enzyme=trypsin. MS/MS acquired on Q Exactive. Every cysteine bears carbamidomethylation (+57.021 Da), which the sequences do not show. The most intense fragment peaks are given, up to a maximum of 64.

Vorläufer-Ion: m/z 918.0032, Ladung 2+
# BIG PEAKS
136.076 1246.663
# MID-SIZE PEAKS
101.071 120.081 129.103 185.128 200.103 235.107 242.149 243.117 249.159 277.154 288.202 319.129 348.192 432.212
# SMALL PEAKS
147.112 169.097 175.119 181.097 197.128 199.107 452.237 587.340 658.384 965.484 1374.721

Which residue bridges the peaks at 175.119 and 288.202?
That is a gap of 113.083, so it matches leucine or isoleucine (L/I) (residue mass 113.084).

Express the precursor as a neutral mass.
Using (m/z − 1.00728) × 2, the mass is 1833.992 Da.

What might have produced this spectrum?
LAYLQPALFCGLAELR
Reliability: 0.99

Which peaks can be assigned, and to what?
- immonium Q, 101.071
- immonium F, 120.081
- immonium Y, 136.076
- int PA, 169.097
- y1, 175.119
- b2, 185.128
- int AY, 235.107
- int LQ, 242.149
- int YL-CO, 249.159
- int YL, 277.154
- y2, 288.202
- b3, 348.192
- y6, 658.384
- y8, 965.484
- y11, 1246.663
- y12, 1374.721

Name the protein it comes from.
Insulin-like growth factor-binding protein complex acid labile subunit (IGFALS, A0A3Q2LBE4), residues 444 to 459.

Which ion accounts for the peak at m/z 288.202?
Peak m/z 288.202 -> y2: the last 2 residues (LR), charge 1+.

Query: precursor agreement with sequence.
The m/z should be 917.9978 in theory, so the error is +5.8 ppm.